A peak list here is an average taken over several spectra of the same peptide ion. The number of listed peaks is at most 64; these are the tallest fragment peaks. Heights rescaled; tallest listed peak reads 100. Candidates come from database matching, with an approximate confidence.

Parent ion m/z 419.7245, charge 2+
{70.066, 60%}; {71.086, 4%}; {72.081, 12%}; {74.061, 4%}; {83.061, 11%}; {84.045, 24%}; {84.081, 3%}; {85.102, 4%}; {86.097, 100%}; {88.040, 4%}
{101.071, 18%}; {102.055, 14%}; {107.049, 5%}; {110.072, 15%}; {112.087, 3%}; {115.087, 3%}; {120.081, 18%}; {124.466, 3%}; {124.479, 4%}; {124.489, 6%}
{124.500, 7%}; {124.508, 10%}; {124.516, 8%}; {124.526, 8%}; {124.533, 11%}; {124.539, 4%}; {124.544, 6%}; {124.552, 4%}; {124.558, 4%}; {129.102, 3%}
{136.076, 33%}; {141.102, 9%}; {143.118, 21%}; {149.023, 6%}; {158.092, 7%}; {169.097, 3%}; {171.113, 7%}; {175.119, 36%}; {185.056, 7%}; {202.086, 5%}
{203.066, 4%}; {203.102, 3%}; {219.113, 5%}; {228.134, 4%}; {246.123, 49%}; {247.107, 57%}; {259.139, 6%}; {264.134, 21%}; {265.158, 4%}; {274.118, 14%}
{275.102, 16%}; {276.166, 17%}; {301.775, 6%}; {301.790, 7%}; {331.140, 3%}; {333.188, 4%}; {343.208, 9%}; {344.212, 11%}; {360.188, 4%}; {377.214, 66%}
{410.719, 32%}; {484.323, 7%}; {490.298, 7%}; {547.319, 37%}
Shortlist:
#1 QYGLTTR (very high)
Chemical formula: C36H59N11O12
Calculated mass: 837.4345 Da
Share of listed intensity explained: 53%
Bond coverage: 5 of 6
From protein: 5-oxoprolinase subunit A (pxpA, P75746)
Taxon: Escherichia coli
Peaks accounted for: {"74.06": "imm. T", "84.05": "imm. Q-NH3", "86.10": "imm. L/I", "101.07": "a1", "112.09": "imm. R-NH3", "136.08": "imm. Y", "143.12": "internal GL-CO", "158.09": "y1-NH3", "171.11": "internal GL", "175.12": "y1", "203.10": "internal TT", "259.14": "y2-NH3", "264.13": "a2", "265.16": "y5-H2O^2", "274.12": "b2-H2O", "275.10": "b2-NH3", "276.17": "y2", "331.14": "b3-H2O", "360.19": "y3-NH3", "377.21": "y3", "410.72": "p-H2O^2", "490.30": "y4", "547.32": "y5"}

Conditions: Species of origin: Escherichia coli. Fragment ions were generated by HCD.